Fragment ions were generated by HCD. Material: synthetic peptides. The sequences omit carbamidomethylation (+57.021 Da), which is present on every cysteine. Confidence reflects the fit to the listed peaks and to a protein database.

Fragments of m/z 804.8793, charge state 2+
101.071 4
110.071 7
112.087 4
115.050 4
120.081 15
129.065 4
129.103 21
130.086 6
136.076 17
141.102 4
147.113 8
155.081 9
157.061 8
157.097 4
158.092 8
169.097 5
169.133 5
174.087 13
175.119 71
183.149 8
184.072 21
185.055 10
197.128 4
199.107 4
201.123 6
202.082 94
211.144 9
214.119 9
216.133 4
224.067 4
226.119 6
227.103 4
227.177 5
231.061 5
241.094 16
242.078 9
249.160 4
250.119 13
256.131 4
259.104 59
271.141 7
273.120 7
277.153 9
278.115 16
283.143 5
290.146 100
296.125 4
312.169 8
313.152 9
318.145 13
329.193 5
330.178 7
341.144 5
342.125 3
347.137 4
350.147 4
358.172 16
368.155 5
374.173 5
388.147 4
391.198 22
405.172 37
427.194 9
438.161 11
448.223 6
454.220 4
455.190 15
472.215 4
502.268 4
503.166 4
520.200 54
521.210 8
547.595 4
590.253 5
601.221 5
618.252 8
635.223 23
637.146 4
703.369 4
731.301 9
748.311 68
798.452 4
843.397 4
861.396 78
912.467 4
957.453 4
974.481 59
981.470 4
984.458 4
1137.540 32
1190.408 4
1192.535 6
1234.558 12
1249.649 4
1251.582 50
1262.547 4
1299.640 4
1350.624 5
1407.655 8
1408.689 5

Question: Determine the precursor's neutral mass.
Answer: 1607.744 Da, which is the difference m/z − 1.00728 multiplied by 2.

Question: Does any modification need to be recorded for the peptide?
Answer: The answer is no.

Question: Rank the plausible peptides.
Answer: NSGVNYLILDDDDR
Match probability: 0.99

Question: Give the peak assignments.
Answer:
- y2, 290.146
- b2, 202.082
- y7, 861.396
- y1, 175.119
- y6, 748.311
- b3, 259.104
- y8, 974.481
- y4, 520.200
- y10, 1251.582
- y3, 405.172
- y9, 1137.540
- y5, 635.223
- int NYL, 391.198
- int GV-CO, 129.103
- b2-H2O, 184.072
- immonium Y, 136.076
- b4, 358.172
- b3-H2O, 241.094
- int NY, 278.115
- b5-NH3, 455.190
- int NY-CO, 250.119
- a2, 174.087
- y10-NH3, 1234.558
- b2-NH3, 185.055
- int VN, 214.119
- b3-NH3, 242.078
- int YL, 277.153
- y1-NH3, 158.092
- b6-NH3, 618.252
- y2-NH3, 273.120
- int GVN, 271.141
- a4, 330.178
- int LI, 227.177
- b4-NH3, 341.144
- int DD, 231.061
- int YL-CO, 249.160
- y8-NH3, 957.453
- immonium R-NH3, 112.087
- int GV, 157.097
- y3-NH3, 388.147
- b5, 472.215

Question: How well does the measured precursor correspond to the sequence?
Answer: Theoretical m/z 804.8786; mass error +0.8 ppm.

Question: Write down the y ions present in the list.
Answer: y1, y2, y3, y4, y5, y6, y7, y8, y9 and y10.